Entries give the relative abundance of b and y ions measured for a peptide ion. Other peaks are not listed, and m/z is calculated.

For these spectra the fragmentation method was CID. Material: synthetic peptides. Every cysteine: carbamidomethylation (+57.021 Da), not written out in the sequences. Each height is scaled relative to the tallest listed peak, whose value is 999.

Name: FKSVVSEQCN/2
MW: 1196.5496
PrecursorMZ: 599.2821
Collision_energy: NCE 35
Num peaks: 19
276.171 120 b2
293.091 180 y2
324.689 10 b6²⁺
363.203 20 b3
421.150 190 y3
453.240 20 b8²⁺
462.271 160 b4
525.748 40 y9²⁺
533.255 350 b9²⁺
550.193 110 y4
561.340 999 b5
637.225 889 y5
648.372 160 b6
736.293 290 y6
777.414 240 b7
835.361 40 y7
905.473 200 b8
922.393 230 y8
1065.503 130 b9

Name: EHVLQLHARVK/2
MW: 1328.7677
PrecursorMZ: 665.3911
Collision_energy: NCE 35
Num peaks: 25
246.181 53 y2
267.109 266 b2
366.177 457 b3
402.282 213 y3
426.264 11 y7²⁺
464.754 21 b8²⁺
473.319 340 y4
479.261 117 b4
482.806 96 y8²⁺
532.340 298 y9²⁺
542.804 617 b9²⁺
592.338 988 b10²⁺
600.870 999 y10²⁺
607.320 234 b5
610.378 638 y5
720.404 266 b6
723.462 510 y6
851.521 510 y7
857.463 170 b7
928.500 159 b8
964.605 680 y8
1063.673 361 y9
1084.601 106 b9
1183.669 64 b10
1200.732 21 y10

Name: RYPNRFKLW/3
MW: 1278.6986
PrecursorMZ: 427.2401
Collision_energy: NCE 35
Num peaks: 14
160.589 24 b2²⁺
205.097 313 y1
318.181 120 y2
320.172 48 b2
344.188 144 b5²⁺
417.224 72 b3
446.276 12 y3
480.774 36 y7²⁺
481.770 999 b7²⁺
531.267 24 b4
538.312 951 b8²⁺
562.306 24 y8²⁺
593.345 36 y4
960.541 12 y7

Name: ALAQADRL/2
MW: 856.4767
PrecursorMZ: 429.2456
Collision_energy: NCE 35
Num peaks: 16
132.102 20 y1
185.128 440 b2
256.166 210 b3
288.203 50 y2
301.666 50 y5²⁺
337.185 659 y6²⁺
363.698 230 b7²⁺
384.224 160 b4
393.727 70 y7²⁺
403.230 240 y3
455.261 110 b5
474.267 579 y4
570.288 30 b6
602.326 450 y5
673.363 999 y6
726.389 100 b7

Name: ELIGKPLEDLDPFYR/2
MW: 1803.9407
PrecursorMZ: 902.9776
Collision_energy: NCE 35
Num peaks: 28
338.182 24 y2
356.218 24 b3
413.239 24 b4
485.251 24 y3
541.334 37 b5
582.303 877 y4
584.288 24 y9²⁺
632.814 49 y10²⁺
638.387 37 b6
660.856 37 b12²⁺
697.330 122 y5
725.372 97 y12²⁺
734.390 24 b13²⁺
751.471 49 b7
781.914 122 y13²⁺
810.414 158 y6
838.456 231 y14²⁺
880.514 280 b8
925.441 85 y7
995.541 85 b9
1054.484 73 y8
1108.625 24 b10
1167.568 24 y9
1223.652 548 b11
1264.621 999 y10
1392.716 24 y11
1449.737 49 y12
1630.836 37 b14

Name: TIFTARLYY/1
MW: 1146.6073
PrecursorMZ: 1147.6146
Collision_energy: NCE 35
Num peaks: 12
362.207 10 b3
458.229 10 y3
463.255 40 b4
534.292 40 b5
614.330 70 y4
685.367 130 y5
690.393 719 b6
786.414 250 y6
803.477 220 b7
933.483 80 y7
966.541 999 b8
1046.567 60 y8

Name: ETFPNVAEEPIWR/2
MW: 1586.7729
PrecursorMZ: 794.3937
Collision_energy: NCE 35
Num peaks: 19
361.198 60 y2
378.166 20 b3
571.335 500 y4
605.814 999 y10²⁺
679.349 569 y11²⁺
688.330 170 b6
700.378 260 y5
759.367 50 b7
829.420 300 y6
888.410 40 b8
900.457 899 y7
999.526 140 y8
1017.452 110 b9
1113.569 50 y9
1114.505 10 b10
1210.621 420 y10
1227.589 30 b11
1357.690 10 y11
1413.668 30 b12

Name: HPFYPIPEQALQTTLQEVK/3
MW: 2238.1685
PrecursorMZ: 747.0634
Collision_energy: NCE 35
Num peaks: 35
235.119 20 b2
246.181 30 y2
375.224 80 y3
426.724 20 b7²⁺
473.764 20 y8²⁺
503.282 130 y4
530.306 20 y9²⁺
545.251 20 b4
555.274 40 b9²⁺
565.824 20 y10²⁺
590.793 390 b10²⁺
616.366 110 y5
629.854 30 y11²⁺
647.335 490 b11²⁺
711.364 260 b12²⁺
717.414 170 y6
755.388 160 b6
761.888 170 b13²⁺
812.412 140 b14²⁺
818.462 260 y7
847.970 10 y15²⁺
852.440 10 b7
868.954 220 b15²⁺
929.501 80 y16²⁺
932.983 260 b16²⁺
946.520 230 y8
981.483 30 b8
997.505 220 b17²⁺
1003.036 40 y17²⁺
1047.039 999 b18²⁺
1059.604 70 y9
1109.542 20 b9
1130.642 30 y10
1180.579 60 b10
1293.663 30 b11

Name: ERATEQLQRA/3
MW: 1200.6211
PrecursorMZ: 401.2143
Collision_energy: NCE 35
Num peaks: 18
187.611 48 y3²⁺
244.153 214 y4²⁺
246.156 190 y2
286.151 24 b2
294.143 95 b5²⁺
308.182 262 y5²⁺
357.188 48 b3
358.172 476 b6²⁺
372.704 24 y6²⁺
374.215 999 y3
414.714 452 b7²⁺
458.236 48 b4
478.743 95 b8²⁺
487.299 738 y4
556.794 48 b9²⁺
587.278 238 b5
615.357 119 y5
715.337 119 b6

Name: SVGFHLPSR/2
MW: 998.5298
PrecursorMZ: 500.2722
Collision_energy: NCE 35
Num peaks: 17
175.119 30 y1
187.108 70 b2
244.129 80 b3
262.151 20 y2
305.177 270 y5²⁺
359.204 579 y3
378.711 110 y6²⁺
391.198 30 b4
407.222 999 y7²⁺
456.756 100 y8²⁺
472.288 490 y4
528.257 170 b5
609.347 589 y5
641.341 310 b6
756.415 50 y6
813.437 380 y7
825.425 20 b8

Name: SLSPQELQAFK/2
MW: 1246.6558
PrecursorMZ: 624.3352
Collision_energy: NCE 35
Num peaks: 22
201.123 50 b2
288.155 80 b3
294.181 40 y2
303.684 10 y5²⁺
365.218 80 y3
385.208 10 b4
432.235 430 y7²⁺
480.761 999 y8²⁺
493.277 80 y4
513.267 20 b5
524.277 779 y9²⁺
580.819 50 y10²⁺
606.361 370 y5
642.309 40 b6
735.404 110 y6
755.393 40 b7
863.462 50 y7
883.452 70 b8
954.489 40 b9
960.515 390 y8
1047.547 150 y9
1101.557 80 b10

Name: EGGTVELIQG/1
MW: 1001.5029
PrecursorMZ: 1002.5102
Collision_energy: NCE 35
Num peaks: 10
430.266 27 y4
444.209 27 b5
559.309 67 y5
573.251 67 b6
658.377 40 y6
686.336 213 b7
799.420 919 b8
816.446 53 y8
873.468 13 y9
927.478 999 b9